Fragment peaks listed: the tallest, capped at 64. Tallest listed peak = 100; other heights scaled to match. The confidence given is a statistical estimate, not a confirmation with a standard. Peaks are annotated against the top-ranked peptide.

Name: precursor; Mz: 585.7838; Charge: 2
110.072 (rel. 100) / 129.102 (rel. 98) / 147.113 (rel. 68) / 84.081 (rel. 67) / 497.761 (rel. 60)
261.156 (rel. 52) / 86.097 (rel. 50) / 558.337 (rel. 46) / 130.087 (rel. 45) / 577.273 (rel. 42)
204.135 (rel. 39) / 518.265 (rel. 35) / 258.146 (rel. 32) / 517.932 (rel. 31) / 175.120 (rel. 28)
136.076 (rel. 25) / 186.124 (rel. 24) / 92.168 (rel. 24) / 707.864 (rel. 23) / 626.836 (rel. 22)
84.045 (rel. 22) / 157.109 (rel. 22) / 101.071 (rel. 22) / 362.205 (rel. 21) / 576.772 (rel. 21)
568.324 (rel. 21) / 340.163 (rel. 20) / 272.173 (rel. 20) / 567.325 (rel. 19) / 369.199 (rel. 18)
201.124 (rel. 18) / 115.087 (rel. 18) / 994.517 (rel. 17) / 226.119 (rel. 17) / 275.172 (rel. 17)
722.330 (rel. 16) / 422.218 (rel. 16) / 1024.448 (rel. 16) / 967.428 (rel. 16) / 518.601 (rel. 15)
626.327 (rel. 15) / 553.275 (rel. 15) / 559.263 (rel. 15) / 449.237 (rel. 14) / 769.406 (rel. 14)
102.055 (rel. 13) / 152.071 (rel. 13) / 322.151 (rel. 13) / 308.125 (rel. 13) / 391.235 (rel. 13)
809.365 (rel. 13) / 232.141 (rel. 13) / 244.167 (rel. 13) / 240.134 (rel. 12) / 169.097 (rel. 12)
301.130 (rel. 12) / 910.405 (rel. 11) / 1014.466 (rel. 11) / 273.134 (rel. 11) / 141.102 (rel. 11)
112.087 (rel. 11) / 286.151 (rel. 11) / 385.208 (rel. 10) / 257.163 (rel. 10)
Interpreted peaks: 84.081 (imm. K-NH3), 112.087 (imm. R-NH3), 129.102 (y1-H2O), 130.087 (y1-NH3), 136.076 (imm. Y), 147.113 (y1), 186.124 (y2-H2O), 204.135 (y2), 261.156 (y3), 362.205 (y4), 449.237 (y5), 559.263 (b5), 576.772 (precursor-H2O 2+), 577.273 (precursor-NH3 2+), 722.330 (b6), 809.365 (b7), 910.405 (b8), 967.428 (b9), 1014.466 (y10), 1024.448 (b10)
Best hit: RPSSMYSTGGK
Confidence: near certain, 99%
Modifications: none; Molecular formula: C48H79N15O17S; Intensity explained: 39%; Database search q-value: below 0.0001; From protein: Tripartite motif-containing protein 3 (Trim3, Q9R1R2); Protein's organism: Mus musculus; Precursor neutral mass: 1169.553 Da

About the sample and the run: Origin (species): Mus musculus. The proteins had been digested by trypsin. Spectra were acquired by HCD fragmentation; the instrument was Q Exactive.